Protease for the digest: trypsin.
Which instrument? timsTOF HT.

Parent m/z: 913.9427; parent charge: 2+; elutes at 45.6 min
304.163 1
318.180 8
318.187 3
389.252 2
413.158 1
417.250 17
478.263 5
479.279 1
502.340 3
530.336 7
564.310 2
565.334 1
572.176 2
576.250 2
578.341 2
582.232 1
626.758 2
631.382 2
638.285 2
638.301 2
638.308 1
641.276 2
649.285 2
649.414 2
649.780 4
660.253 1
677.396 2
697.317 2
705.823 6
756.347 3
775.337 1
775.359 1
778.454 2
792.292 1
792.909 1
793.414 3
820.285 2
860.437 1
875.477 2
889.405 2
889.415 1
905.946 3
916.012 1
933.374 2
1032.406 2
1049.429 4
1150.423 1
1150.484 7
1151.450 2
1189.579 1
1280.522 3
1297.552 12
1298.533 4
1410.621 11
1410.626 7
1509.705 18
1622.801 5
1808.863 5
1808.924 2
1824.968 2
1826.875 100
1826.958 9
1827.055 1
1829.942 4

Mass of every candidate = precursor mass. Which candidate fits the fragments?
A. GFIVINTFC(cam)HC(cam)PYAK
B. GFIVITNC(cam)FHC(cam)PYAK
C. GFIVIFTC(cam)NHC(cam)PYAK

(C)
Matching b and y ions: 13 for A, 14 for B and 18 for C.

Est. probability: 0.99
Peak labels:
318.180 → b(3)
417.250 → b(4)
478.263 → y(4)
502.340 → a(5)
530.336 → b(5)
572.176 → internal-C(cam)NHC(cam)
638.301 → y(5)
649.285 → y(10)^2+
649.414 → a(6)
677.396 → b(6)
697.317 → y(11)-17^2+
705.823 → y(11)^2+
775.359 → y(6)
778.454 → b(7)
889.405 → y(7)
1032.406 → y(8)-17
1049.429 → y(8)
1150.484 → y(9)
1189.579 → b(10)
1280.522 → y(10)-17
1297.552 → y(10)
1410.626 → y(11)
1509.705 → y(12)
1622.801 → y(13)
1826.875 → parent